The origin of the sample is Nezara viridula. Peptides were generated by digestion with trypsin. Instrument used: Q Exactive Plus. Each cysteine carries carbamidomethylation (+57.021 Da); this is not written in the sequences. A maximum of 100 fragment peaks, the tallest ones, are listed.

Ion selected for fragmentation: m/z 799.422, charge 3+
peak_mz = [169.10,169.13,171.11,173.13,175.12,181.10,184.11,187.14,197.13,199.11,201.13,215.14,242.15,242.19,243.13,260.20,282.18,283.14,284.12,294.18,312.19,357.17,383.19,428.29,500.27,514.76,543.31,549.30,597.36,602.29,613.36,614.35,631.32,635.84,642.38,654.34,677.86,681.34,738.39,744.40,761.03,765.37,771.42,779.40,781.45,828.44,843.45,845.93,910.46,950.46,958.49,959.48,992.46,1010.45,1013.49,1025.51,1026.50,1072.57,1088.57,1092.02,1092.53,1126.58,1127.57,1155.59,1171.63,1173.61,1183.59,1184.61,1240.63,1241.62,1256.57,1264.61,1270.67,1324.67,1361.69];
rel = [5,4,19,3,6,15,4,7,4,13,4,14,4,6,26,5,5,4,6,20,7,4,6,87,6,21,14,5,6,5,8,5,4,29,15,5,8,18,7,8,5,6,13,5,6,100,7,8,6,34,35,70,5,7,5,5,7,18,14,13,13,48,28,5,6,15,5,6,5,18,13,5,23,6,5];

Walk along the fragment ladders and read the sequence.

The precursor ion (m/z 799.422, charge 3+) has a neutral mass of 2395.244 Da.

y ladder as read from the C-terminus, with water plus a proton (19.018) as the base:
y2 260.20: +241.18 = a gap, perhaps K + L/I
y4 428.29: +168.09 = a gap, perhaps A + P
y5 543.31: +115.02 = D
y6 642.38: +99.07 = V
y7 771.42: +129.04 = E
y8 828.44: +57.02 = G
y9 959.48: +131.04 = M
y10 1072.57: +113.09 = L/I
y11 1173.61: +101.04 = T
y12 1270.67: +97.06 = P
MH+ - last y ion: 1125.58 = a gap, not read here

b-ion ladder, read starting at the N-terminus, from a single proton (1.007):
b2 242.19: +241.18 = a gap, perhaps K + L/I
b4 500.27: +258.08 = tentatively E + E
b5 613.36: +113.09 = L/I
b6 744.40: +131.04 = M
b7 843.45: +99.05 = V
b8 958.49: +115.04 = D
b10 1126.58: +168.09 = a gap, perhaps A + P
b12 1324.67: +198.09 = a gap, perhaps P + T

Sequence with mass gaps: {241.18}{258.08}LMVD{168.09}PTLMGEVD{168.09}{241.18}. Mass does not tell L from I, so L stands for either.

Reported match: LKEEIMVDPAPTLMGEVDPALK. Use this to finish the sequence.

241.18 = LK (calculated 241.179)
258.08 = EE (calculated 258.085)
168.09 = PA (calculated 168.090)
168.09 = PA (calculated 168.090)
241.18 = LK (calculated 241.179)
Peptide mass: 2395.238 Da (calculated).

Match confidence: confident
Assigned peaks:
828.44 y8
428.29 y4
959.48 y9
1126.58 b10
958.49 b8
635.84 y12++
243.13 int(EI)
1270.67 y12
294.18 int(PTL-H2O)
171.11 int(PT-CO)
1072.57 y10
642.38 y6
181.10 int(PT-H2O)
1173.61 y11
215.14 int(TL)
543.31 y5
199.11 int(PT)
771.42 y7
613.36 b5
744.40 b6
312.19 int(PTL)
843.45 b7
187.14 int(TL-CO)
284.12 int(DPA)
242.19 b2
1324.67 b12
383.19 int(VDPA)
500.27 b4
260.20 y2
282.18 int(PAL)
1155.59 y11-H2O
654.34 b12-NH3++
169.10 int(PA)
197.13 int(TL-H2O)